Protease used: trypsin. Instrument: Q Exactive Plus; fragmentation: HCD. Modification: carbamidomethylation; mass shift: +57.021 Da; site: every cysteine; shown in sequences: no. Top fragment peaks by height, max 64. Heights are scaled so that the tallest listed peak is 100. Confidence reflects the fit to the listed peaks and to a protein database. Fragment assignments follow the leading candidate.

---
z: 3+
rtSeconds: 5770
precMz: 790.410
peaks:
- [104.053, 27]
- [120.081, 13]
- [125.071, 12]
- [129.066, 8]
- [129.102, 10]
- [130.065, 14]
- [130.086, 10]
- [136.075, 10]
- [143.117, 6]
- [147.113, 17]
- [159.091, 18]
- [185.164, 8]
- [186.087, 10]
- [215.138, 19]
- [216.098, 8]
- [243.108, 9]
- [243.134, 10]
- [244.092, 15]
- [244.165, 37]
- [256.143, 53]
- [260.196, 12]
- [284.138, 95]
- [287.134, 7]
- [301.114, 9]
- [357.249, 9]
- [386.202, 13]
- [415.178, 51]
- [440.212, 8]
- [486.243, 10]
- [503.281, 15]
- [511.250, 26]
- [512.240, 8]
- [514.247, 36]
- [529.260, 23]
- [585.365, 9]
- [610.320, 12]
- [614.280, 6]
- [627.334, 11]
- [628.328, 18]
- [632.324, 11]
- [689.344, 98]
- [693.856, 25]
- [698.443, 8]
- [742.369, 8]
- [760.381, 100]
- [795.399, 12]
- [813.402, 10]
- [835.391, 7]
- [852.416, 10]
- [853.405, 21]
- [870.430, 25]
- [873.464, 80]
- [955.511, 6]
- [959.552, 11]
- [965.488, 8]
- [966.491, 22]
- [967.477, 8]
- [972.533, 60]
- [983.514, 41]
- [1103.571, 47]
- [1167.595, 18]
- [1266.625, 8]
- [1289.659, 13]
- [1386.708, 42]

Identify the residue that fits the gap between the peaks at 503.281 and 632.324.
Peak-to-peak difference 129.043; matches glutamate (E), residue mass 129.043.

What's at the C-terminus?
K, that is, lysine.

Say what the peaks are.
y1 (147.113); y2 (260.196); y4 (503.281); y5 (632.324); y6 (689.344); y7 (760.381); y8 (873.464); y9 (972.533); y10 (1103.571); y11 (1289.659); y12 (1386.708); y12++ (693.856); b2 (243.134); b5 (529.260); b6 (628.328); b7 (742.369); b8 (813.402); b9 (870.430); b10 (983.514); y1-H2O (129.102); y1-NH3 (130.086); y9-NH3 (955.511); b4-H2O (440.212); b5-H2O (511.250); b6-H2O (610.320); b8-H2O (795.399); b9-H2O (852.416); b9-NH3 (853.405); b10-NH3 (966.491); a2 (215.138); internal AG (129.066); internal NA (186.087); internal TN (216.098); internal NAG (243.108); internal EN (244.092); internal PW-CO (256.143); internal PW (284.138); internal TNA (287.134); internal GEN (301.114); internal TNAV (386.202); internal PWM (415.178); internal PWMV (514.247); internal PWMVI (627.334); immonium M (104.053); immonium W (159.091)

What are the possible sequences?
1) EITNAVNAGIPWMVIAGENELK [99%]

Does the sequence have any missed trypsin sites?
No missed cleavages.

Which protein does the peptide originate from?
Histidine--tRNA ligase, cytoplasmic (AXG93_3415s1320, A0A176WGV7), residues 948 to 969.

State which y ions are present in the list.
y1, y2, y4, y5, y6, y7, y8, y9, y10, y11 and y12.

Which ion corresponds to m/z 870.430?
What appears at m/z 870.430 is b9, namely the first 9 residues (EITNAVNAG), charge 1+.